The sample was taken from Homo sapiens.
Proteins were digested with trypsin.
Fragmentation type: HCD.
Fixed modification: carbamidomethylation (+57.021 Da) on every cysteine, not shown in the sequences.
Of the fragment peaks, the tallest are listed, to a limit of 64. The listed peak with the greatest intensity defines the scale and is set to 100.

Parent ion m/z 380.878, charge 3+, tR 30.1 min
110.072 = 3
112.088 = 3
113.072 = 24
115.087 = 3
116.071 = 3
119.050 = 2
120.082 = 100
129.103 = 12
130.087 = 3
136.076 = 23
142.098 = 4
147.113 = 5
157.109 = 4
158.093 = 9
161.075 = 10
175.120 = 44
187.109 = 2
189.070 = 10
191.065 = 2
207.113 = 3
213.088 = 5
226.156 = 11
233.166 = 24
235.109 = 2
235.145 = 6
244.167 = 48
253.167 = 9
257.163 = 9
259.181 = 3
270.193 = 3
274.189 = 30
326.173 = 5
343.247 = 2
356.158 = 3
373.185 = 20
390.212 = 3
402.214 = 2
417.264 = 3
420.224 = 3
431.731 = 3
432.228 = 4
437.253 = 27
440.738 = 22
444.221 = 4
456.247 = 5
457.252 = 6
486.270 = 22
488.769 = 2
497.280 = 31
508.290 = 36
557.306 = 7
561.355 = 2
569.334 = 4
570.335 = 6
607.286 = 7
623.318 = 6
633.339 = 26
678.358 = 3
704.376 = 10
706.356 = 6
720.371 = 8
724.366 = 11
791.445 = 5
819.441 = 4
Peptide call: FIRTDAYVR
Confidence: confident
Modifications: none; Bond coverage: 8 of 8; Protein match: Retinoid isomerohydrolase (RPE65, Q16518); Residues: 83-91; Species: Homo sapiens; Residues whose order the peaks leave open: none
Assignments:
110.072 = 3 <?>
112.088 = 3 <Imm-R-NH3>
113.072 = 24 <?>
115.087 = 3 <?>
116.071 = 3 <?>
119.050 = 2 <?>
120.082 = 100 <Imm-F>
129.103 = 12 <?>
130.087 = 3 <?>
136.076 = 23 <Imm-Y>
142.098 = 4 <?>
147.113 = 5 <?>
157.109 = 4 <y(1)-H2O>
158.093 = 9 <y(1)-NH3>
161.075 = 10 <?>
175.120 = 44 <y(1)>
187.109 = 2 <?>
189.070 = 10 <?>
191.065 = 2 <?>
207.113 = 3 <internal AY-CO>
213.088 = 5 <?>
226.156 = 11 <?>
233.166 = 24 <a(2)>
235.109 = 2 <internal AY>
235.145 = 6 <?>
244.167 = 48 <?>
253.167 = 9 <?>
257.163 = 9 <y(2)-NH3>
259.181 = 3 <?>
270.193 = 3 <internal IR>
274.189 = 30 <y(2)>
326.173 = 5 <?>
343.247 = 2 <?>
356.158 = 3 <?>
373.185 = 20 <internal RTD>
390.212 = 3 <?>
402.214 = 2 <?>
417.264 = 3 <b(3)>
420.224 = 3 <y(3)-NH3>
431.731 = 3 <y(7)-H2O²⁺>
432.228 = 4 <y(7)-NH3²⁺>
437.253 = 27 <y(3)>
440.738 = 22 <y(7)²⁺>
444.221 = 4 <internal RTDA>
456.247 = 5 <?>
457.252 = 6 <?>
486.270 = 22 <internal IRTD>
488.769 = 2 <y(8)-NH3²⁺>
497.280 = 31 <y(8)²⁺>
508.290 = 36 <y(4)>
557.306 = 7 <?>
561.355 = 2 <?>
569.334 = 4 <?>
570.335 = 6 <?>
607.286 = 7 <?>
623.318 = 6 <y(5)>
633.339 = 26 <b(5)>
678.358 = 3 <?>
704.376 = 10 <b(6)>
706.356 = 6 <y(6)-H2O>
720.371 = 8 <?>
724.366 = 11 <y(6)>
791.445 = 5 <?>
819.441 = 4 <?>